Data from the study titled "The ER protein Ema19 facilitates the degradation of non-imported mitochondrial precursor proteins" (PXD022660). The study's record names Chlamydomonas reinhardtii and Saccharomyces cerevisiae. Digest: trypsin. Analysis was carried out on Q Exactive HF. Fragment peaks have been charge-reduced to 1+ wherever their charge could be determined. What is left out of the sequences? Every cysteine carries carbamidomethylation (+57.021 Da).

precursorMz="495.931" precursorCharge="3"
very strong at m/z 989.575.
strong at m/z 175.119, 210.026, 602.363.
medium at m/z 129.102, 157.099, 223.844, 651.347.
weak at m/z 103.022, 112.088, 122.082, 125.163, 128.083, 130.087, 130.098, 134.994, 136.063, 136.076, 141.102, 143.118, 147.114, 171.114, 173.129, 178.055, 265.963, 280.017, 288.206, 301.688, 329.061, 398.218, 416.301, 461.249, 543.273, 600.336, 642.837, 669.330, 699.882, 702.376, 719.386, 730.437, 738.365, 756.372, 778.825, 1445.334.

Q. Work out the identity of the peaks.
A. {"y1": 175.12, "y3": 416.30, "y5": 602.36, "y5(2+)": 301.69, "y6": 730.44, "y12(2+)": 651.35, "y13(2+)": 699.88, "b4": 398.22, "b7": 669.33, "b8": 756.37, "y12-NH3(2+)": 642.84, "b8-H2O": 738.37, "a2": 157.10, "immonium R-NH3": 112.09}

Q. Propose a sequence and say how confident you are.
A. {"SPGRPSSSQGEIKR": "confident"}

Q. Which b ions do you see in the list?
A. b4, b7 and b8.

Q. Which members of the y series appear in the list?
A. y1, y3, y5, y6, y12 and y13.

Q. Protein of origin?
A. Proteasome activator BLM10 (BLM10, P43583, Saccharomyces cerevisiae), residues 29 to 42.